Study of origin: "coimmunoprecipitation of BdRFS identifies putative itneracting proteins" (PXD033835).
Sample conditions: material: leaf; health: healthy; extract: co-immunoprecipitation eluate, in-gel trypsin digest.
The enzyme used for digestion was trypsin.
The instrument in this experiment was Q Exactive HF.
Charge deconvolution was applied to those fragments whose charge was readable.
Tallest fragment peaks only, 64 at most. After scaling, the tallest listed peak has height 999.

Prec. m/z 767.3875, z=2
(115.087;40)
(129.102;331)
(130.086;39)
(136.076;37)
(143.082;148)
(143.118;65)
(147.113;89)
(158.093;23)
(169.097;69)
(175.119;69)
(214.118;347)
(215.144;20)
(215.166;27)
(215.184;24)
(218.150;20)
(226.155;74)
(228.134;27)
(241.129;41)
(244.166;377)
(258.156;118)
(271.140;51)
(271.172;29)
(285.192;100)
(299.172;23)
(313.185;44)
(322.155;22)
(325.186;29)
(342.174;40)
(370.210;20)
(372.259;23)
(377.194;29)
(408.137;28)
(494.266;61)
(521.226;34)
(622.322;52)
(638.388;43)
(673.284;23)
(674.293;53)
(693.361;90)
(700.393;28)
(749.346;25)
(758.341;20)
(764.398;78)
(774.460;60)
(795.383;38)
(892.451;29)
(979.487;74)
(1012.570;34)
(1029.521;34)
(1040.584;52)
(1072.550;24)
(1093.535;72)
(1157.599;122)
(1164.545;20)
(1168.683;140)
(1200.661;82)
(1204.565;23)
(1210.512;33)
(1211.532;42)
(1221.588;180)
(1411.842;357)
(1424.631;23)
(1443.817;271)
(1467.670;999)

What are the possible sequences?
AAAVGANSQAAQSM[+15.9949]LK (almost certain)

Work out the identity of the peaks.
214.118 (b3), 129.102 (y1-H2O), 1221.588 (y12), 143.082 (b2), 285.192 (a4), 693.361 (y6), 147.113 (y1), 764.398 (y7), 979.487 (y9), 1093.535 (y10), 494.266 (y4), 622.322 (y5), 271.140 (internal QAA), 313.185 (b4), 115.087 (a2), 130.086 (y1-NH3), 892.451 (y8), 228.134 (internal AVG), 299.172 (internal AAVG), 1204.565 (y12-NH3), 370.210 (b5)

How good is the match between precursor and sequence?
Error -0.8 ppm vs. calculated m/z 767.3881.

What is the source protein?
Proteasome subunit alpha type (LOC100845272, I1H0N3), residues 161 to 176 (not unique: other genes encoding it, 1).

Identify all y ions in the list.
y1, y4, y5, y6, y7, y8, y9, y10 and y12.

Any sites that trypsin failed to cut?
There are none.